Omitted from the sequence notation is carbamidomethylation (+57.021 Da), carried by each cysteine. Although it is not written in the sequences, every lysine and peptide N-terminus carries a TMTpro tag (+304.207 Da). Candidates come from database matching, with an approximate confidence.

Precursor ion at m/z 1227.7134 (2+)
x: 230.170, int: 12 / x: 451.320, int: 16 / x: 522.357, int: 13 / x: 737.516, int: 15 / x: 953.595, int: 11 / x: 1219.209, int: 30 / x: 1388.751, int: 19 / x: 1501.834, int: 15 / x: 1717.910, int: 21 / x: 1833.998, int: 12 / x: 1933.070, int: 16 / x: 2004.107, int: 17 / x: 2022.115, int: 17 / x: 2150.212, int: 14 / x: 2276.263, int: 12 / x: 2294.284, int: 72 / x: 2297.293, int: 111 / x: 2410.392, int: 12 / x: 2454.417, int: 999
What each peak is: -
Proposed sequence: no peptide assigned
Observed mass: 2453.412 Da

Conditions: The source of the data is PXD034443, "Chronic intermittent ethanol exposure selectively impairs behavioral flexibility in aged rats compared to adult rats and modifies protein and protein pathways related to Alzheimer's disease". The sample analysed here came from Rattus norvegicus. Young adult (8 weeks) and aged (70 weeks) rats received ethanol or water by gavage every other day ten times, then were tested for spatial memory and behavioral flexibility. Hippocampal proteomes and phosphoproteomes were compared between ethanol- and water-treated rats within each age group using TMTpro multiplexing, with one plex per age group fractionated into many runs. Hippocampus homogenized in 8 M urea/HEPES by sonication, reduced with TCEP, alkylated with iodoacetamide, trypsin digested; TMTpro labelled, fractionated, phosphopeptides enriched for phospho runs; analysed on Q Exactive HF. The protease used was trypsin. Instrument = Q Exactive HF.